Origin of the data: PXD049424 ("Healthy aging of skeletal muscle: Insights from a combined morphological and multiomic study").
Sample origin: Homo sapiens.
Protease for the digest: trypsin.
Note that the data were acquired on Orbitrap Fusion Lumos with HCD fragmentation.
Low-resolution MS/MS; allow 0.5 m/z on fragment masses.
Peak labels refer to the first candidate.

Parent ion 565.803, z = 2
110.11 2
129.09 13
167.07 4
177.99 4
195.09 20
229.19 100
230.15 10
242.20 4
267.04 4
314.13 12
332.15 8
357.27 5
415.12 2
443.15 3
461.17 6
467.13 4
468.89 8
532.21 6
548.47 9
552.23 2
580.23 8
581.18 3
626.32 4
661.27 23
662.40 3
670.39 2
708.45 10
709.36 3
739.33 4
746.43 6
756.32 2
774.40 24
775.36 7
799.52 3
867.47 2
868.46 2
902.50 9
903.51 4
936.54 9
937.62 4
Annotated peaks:
229.19,y2 +PL
357.27,y3 +K
670.39,y6 +AEI
799.52,y7 +E
936.54,y8 +H
468.89,y8 2+
195.09,b2 +GH
332.15,b3 +H
461.17,b4 +E
532.21,b5 +A
661.27,b6 +E
774.40,b7 +I
902.50,b8 +K
314.13,b3-H2O
443.15,b4-H2O
756.32,b7-H2O
167.07,a2
746.43,a7
110.11,imm. H
662.40,b6 isotope
775.36,b7 isotope
903.51,b8 isotope
937.62,y8 isotope
Peptide: GHHEAEIKPL
Probability: 50%
Not ruled out: GHHEAELKPL [50%]
Precursor neutral mass: 1129.591 Da